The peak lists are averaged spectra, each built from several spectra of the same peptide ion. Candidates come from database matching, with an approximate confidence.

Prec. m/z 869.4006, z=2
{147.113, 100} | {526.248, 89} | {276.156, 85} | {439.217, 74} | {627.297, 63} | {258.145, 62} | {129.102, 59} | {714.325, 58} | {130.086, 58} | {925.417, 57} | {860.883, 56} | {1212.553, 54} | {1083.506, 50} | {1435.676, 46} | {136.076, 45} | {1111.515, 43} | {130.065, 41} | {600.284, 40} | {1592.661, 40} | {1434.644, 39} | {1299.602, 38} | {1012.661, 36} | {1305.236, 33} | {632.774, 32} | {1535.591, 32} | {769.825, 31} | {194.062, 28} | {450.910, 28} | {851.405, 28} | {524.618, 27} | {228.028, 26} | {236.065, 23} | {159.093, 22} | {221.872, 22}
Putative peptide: ANNSGRNPNWTSYEK
ID confidence: 0.99
Formula: C73H108N24O26
Calculated monoisotopic mass: 1736.7867 Da
Matched intensity: 67%
From protein: Serine/threonine kinase YeaG (yeaG, P0ACY3)
Location: 565-579
Taxon: Escherichia coli
Residues the ladder does not order: A1-R6, P8-N9
Marked peaks:
147.113: y1
526.248: y4
276.156: y2
439.217: y3
627.297: y5
258.145: y2-H2O
129.102: y1-H2O
714.325: b7
130.086: y1-NH3
925.417: b9
860.883: precursor-NH3(2+)
1212.553: b11
1083.506: a10
136.076: imm Y
1111.515: b10
600.284: b6
1299.602: b12
159.093: imm W

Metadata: Organism(s): Escherichia coli. Spectra were acquired by HCD fragmentation.